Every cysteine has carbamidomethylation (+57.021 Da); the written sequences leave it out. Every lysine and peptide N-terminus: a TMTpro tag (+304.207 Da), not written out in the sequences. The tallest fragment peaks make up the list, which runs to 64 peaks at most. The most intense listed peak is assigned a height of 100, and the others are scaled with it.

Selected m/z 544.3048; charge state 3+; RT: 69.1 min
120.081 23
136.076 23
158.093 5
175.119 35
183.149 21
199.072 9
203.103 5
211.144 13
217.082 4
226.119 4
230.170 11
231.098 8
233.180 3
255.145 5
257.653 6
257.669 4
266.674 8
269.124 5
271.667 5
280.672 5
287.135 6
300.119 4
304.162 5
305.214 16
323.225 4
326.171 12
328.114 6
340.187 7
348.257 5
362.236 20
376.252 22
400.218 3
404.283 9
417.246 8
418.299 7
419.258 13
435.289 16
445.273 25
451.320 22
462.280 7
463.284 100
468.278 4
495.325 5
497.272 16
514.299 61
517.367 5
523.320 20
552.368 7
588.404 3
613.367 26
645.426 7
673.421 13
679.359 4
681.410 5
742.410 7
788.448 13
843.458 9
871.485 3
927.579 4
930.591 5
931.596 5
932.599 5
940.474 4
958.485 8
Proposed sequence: GTPLDTEVPLER (confidence 99%)
Mods: only the fixed ones
Formula: C65[13C]7H120N16[15N]2O24
Monoisotopic mass: 1629.8898 Da
Cleavages seen: 10 of 11
Species: Rattus norvegicus
Neutral mass: 1629.893 Da
Explained peaks: {"175.119": "y1", "304.162": "y2", "417.246": "y3", "514.299": "y4", "257.653": "y4++", "613.367": "y5", "742.410": "y6", "843.458": "y7", "958.485": "y8", "362.236": "b1", "463.284": "b2", "673.421": "b4", "788.448": "b5", "158.093": "y1-NH3", "287.135": "y2-NH3", "400.218": "y3-NH3", "497.272": "y4-NH3", "940.474": "y8-H2O", "445.273": "b2-H2O", "871.485": "b6-H2O", "435.289": "a2", "645.426": "a4", "183.149": "int(PL-CO)", "199.072": "int(DT-H2O)", "203.103": "int(TE-CO)", "211.144": "int(PL)", "217.082": "int(DT)", "231.098": "int(TE)", "326.171": "int(PLD)", "340.187": "int(PLE)", "305.214": "tag ion"}

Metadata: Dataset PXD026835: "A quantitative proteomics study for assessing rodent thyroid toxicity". Organism(s): Rattus norvegicus. Sample details: strain: Wistar (RjHan:WI), male; material: liver; fraction: 1. Enzyme used for proteolysis: trypsin. The measurements used Q Exactive HF as the mass spectrometer and HCD for fragmentation.